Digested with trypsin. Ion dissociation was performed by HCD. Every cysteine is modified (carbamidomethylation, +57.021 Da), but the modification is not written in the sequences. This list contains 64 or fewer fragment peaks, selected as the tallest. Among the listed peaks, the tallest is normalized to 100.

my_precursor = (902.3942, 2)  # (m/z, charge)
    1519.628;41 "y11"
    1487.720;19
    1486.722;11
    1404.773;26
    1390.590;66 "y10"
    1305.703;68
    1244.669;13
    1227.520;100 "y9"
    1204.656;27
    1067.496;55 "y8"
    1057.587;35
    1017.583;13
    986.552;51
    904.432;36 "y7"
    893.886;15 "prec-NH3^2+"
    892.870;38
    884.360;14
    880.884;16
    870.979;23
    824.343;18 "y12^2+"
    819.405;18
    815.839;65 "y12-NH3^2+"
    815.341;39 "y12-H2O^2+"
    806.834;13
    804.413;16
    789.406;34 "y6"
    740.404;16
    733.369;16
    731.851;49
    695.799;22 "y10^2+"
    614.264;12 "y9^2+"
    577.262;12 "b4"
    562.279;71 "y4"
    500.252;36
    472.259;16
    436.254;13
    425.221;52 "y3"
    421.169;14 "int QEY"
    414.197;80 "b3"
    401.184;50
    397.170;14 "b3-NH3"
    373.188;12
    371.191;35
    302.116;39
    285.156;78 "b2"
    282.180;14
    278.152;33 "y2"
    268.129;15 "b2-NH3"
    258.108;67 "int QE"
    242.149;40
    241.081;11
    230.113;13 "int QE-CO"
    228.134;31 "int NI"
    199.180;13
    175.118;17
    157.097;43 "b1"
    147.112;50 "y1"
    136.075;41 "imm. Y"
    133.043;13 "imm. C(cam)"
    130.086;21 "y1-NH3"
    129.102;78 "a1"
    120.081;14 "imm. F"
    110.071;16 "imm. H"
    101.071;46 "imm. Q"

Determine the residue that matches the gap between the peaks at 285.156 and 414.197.
Spacing 129.041 -> glutamate (E), residue mass 129.043.

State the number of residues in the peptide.
The peptide has 13 residues.

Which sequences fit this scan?
#1 [+43.0058]-IQEYCYDNIHFMK (high, 99%)

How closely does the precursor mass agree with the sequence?
Calc. m/z 902.3951, error -1.0 ppm.

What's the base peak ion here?
That peak, m/z 1227.520, is y9: the last 9 residues (CYDNIHFMK), charge 1+.